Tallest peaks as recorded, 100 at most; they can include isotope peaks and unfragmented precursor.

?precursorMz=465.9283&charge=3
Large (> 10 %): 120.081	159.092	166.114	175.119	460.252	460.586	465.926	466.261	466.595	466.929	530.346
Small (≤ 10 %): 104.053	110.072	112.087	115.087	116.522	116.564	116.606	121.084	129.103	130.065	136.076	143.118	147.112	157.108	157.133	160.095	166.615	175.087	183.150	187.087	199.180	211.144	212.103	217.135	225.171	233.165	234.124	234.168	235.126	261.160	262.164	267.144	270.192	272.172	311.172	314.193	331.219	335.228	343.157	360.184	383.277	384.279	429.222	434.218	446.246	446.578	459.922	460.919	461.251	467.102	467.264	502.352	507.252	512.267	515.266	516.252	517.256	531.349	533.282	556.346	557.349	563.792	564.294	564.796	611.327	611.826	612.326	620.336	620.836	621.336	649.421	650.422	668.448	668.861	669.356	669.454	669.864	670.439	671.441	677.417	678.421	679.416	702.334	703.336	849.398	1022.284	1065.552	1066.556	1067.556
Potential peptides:
1) RLLFFWSDRR	99%
Theoretical neutral mass: 1394.7571 Da; Share of listed intensity explained: 83%; Cleavages seen: 9 of 9; Precursor neutral mass: 1394.763 Da; Stretches of unproven order: none
Fragment ions: y1 at 175.119 | y2 at 331.219 | y2²⁺ at 166.114 | y3 at 446.246 | y4 at 533.282 | y4²⁺ at 267.144 | y5²⁺ at 360.184 | y7²⁺ at 507.252 | y8²⁺ at 563.792 | y9²⁺ at 620.336 | b2 at 270.192 | b3 at 383.277 | b4 at 530.346 | b5 at 677.417 | b8 at 1065.552 | b9²⁺ at 611.327 | y1-H2O at 157.108 | y2-NH3 at 314.193 | y3-NH3 at 429.222 | y4-H2O at 515.266 | y4-NH3 at 516.252 | y5-NH3 at 702.334 | y6-NH3 at 849.398 | y9-NH3²⁺ at 611.826 | a4 at 502.352 | a5 at 649.421 | precursor-H2O³⁺ at 459.922 | precursor-NH3³⁺ at 460.252 | precursor³⁺ at 465.926 | int. LF-CO at 233.165 | int. LF at 261.160 | immonium R-NH3 at 112.087 | immonium F at 120.081 | immonium W at 159.092 | immonium F 13C at 121.084 | immonium W 13C at 160.095 | y2²⁺ 13C at 166.615 | int. LF-CO 13C at 234.168 | b3 13C at 384.279 | precursor-NH3³⁺ 13C at 460.586 | precursor-NH3³⁺ 13C2 at 460.919 | precursor-NH3³⁺ 13C3 at 461.251 | precursor³⁺ 13C at 466.261 | precursor³⁺ 13C2 at 466.595 | precursor³⁺ 13C3 at 466.929 | y4-NH3 13C at 517.256 | b4 13C at 531.349 | y8²⁺ 13C at 564.294 | y8²⁺ 13C2 at 564.796 | y9-NH3²⁺ 13C at 612.326 | y9²⁺ 13C at 620.836 | y9²⁺ 13C2 at 621.336 | a5 13C at 650.422 | b5 13C at 678.421 | y5-NH3 13C at 703.336 | b8 13C at 1066.556 | b8 13C2 at 1067.556

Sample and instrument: Sample species: Homo sapiens. Recorded for this sample: strain: HEK293T; medium: DMEM with 10% fetal calf serum and 2 mM glutamine; method: Q Exactive, HCD, label-free. Fragmentation | HCD.